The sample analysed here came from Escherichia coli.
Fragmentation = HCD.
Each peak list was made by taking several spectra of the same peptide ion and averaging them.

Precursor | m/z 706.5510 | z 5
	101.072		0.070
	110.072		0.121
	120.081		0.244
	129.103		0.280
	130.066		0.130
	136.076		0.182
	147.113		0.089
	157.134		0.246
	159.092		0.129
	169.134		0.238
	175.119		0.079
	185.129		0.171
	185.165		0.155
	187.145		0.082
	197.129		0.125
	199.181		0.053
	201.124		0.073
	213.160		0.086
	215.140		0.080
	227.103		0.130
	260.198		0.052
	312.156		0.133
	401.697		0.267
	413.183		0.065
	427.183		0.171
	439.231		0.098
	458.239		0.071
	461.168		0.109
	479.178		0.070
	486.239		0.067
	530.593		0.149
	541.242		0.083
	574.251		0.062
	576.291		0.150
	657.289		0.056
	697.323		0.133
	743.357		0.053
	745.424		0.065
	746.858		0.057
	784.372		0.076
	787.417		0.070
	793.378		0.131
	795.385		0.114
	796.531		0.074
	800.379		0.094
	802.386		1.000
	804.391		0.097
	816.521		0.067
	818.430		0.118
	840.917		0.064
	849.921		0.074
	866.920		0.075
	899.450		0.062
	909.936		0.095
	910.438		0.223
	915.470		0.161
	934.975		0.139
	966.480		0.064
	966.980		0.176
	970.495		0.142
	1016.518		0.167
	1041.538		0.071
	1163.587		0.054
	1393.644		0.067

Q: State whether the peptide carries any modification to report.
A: Modifications to report: none.

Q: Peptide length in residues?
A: The peptide is 30 residues long.

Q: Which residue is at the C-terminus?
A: Arginine, i.e. R.

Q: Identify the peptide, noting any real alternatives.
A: KMPEWQVYDGLHTLLGAPVDDFTLPEHYTR 99%

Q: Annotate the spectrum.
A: 175.119 -> y1, 439.231 -> y3, 576.291 -> y4, 802.386 -> y6, 401.697 -> y6²⁺, 915.470 -> y7, 458.239 -> y7²⁺, 1016.518 -> y8, 1163.587 -> y9, 1393.644 -> y11, 697.323 -> y11²⁺, 746.858 -> y12²⁺, 795.385 -> y13²⁺, 530.593 -> y13³⁺, 486.239 -> b4, 800.379 -> b6, 899.450 -> b7, 793.378 -> b13²⁺, 849.921 -> b14²⁺, 934.975 -> b16²⁺, 970.495 -> b17²⁺, 784.372 -> y6-H2O, 840.917 -> b14-H2O²⁺, 169.134 -> internal PV-CO, 187.145 -> internal TL-CO, 197.129 -> internal PV, 215.140 -> internal TL, 227.103 -> internal PE, 312.156 -> internal PVD, 413.183 -> internal PEW, 427.183 -> internal PVDD, 479.178 -> internal DDFT, 541.242 -> internal PEWQ, 574.251 -> internal PVDDF, 101.072 -> Imm-Q, 110.072 -> Imm-H, 120.081 -> Imm-F, 136.076 -> Imm-Y, 159.092 -> Imm-W

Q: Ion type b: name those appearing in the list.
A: b4, b6, b7, b13, b14, b16 and b17.

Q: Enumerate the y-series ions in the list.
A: y1, y3, y4, y6, y7, y8, y9, y11, y12 and y13.

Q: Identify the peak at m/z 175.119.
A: m/z 175.119 is identified as y1, representing the last residue (R), charge 1+.